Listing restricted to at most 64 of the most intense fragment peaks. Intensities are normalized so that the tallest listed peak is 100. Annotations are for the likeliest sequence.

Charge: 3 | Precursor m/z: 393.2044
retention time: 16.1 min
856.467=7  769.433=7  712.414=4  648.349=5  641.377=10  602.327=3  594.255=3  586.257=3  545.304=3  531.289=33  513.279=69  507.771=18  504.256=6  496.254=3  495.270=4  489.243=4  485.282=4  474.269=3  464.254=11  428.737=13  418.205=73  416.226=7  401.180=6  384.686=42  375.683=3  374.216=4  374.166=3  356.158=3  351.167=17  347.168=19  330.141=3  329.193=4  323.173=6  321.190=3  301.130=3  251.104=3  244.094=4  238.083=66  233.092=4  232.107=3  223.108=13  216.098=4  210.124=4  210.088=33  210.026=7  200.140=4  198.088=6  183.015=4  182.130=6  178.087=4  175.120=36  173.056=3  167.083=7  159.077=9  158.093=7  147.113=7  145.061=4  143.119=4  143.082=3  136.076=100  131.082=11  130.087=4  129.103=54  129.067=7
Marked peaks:
175.120	y1 +R
329.193	y3 +GP
416.226	y4 +S
513.279	y5 +P
641.377	y6 +K
321.190	y6^2
712.414	y7 +A
769.433	y8 +G
856.467	y9 +S
428.737	y9^2
464.254	y10^2 +A
507.771	y11^2 +S
251.104	b2 +YS
158.093	y1-17
495.270	y5-18
496.254	y5-17
233.092	b2-18
223.108	a2
198.088	internal ASG-18
216.098	internal ASG
136.076	Y immonium
Top hit: YSASGAKPSGPR (confidence 99%)
Modifications: none | Bond coverage: 10 of 11 | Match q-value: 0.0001 | From protein: NADP-dependent oxidoreductase domain-containing protein (CHLRE_06g294450v5, A0A2K3DQI7) | Order not shown by the fragments: G10-P11

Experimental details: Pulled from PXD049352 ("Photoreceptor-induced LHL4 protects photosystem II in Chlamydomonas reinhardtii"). This one is from Chlamydomonas reinhardtii. Digestion protease: trypsin. Spectra were acquired on Orbitrap Exploris 480.